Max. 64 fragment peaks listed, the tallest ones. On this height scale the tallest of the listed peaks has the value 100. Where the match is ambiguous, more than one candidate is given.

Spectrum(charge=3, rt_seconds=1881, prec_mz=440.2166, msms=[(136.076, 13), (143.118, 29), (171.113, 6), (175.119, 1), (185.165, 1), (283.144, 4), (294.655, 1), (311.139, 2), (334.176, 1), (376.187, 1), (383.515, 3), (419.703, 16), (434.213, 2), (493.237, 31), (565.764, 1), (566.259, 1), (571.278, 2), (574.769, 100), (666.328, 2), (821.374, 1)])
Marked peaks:
m/z 175.12: y1 +R
m/z 294.66: y4(2+) +PC(+57.02)R
m/z 376.19: y5(2+) +Y
m/z 419.70: y6(2+) +S
m/z 493.24: y7(2+) +F
m/z 574.77: y8(2+) +Y
m/z 383.52: y8(3+)
m/z 171.11: b2 +GI
m/z 334.18: b3 +Y
m/z 571.28: y4-17
m/z 821.37: y6-17
m/z 565.76: y8-18(2+)
m/z 566.26: y8-17(2+)
m/z 143.12: a2
m/z 434.21: precursor-18(3+)
m/z 283.14: int. YF-28
m/z 311.14: int. YF
m/z 136.08: Imm-Y
Likeliest peptide: GIYFSYPC(+57.02)RR
Confidence: high, 99%
Elemental formula: C60H87N17O15S | Calculated mass: 1317.6288 Da | Mass error: -0.6 ppm | Matched intensity: 99% | Neutral mass: 1317.628 Da | Residues the ladder does not order: G1-I2, P7-R9

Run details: Sample conditions: run type: standard. Ions fragmented via HCD. The peptides are synthetic standards.